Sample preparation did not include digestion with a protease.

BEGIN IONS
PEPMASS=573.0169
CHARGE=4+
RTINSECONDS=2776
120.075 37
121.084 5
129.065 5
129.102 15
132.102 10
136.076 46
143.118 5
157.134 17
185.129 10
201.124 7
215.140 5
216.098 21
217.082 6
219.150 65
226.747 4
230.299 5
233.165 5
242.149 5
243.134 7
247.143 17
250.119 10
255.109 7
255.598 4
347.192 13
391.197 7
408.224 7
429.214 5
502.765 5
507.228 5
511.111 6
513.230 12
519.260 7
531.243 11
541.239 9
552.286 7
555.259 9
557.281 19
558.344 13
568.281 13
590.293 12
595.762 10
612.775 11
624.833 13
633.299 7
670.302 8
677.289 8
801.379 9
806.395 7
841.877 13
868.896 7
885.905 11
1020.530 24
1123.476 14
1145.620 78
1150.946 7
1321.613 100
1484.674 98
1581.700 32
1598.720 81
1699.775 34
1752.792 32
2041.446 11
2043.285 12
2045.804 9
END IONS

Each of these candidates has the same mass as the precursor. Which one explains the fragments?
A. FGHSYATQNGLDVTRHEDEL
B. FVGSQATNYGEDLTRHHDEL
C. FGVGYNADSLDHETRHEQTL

B

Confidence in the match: almost certain
Peak labels: [(132.102, "y1"), (513.230, "y4"), (806.395, "y6"), (1020.530, "y8"), (568.281, "y9++"), (1321.613, "y11"), (1484.674, "y12"), (1598.720, "y13"), (1699.775, "y14"), (885.905, "y15++"), (247.143, "b2"), (391.197, "b4"), (519.260, "b5"), (590.293, "b6"), (243.134, "y2-H2O"), (1581.700, "y13-NH3"), (841.877, "y14-NH3++"), (1752.792, "y15-H2O"), (219.150, "a2"), (215.140, "internal-LT"), (216.098, "internal-SQ"), (136.076, "imm(Y)")]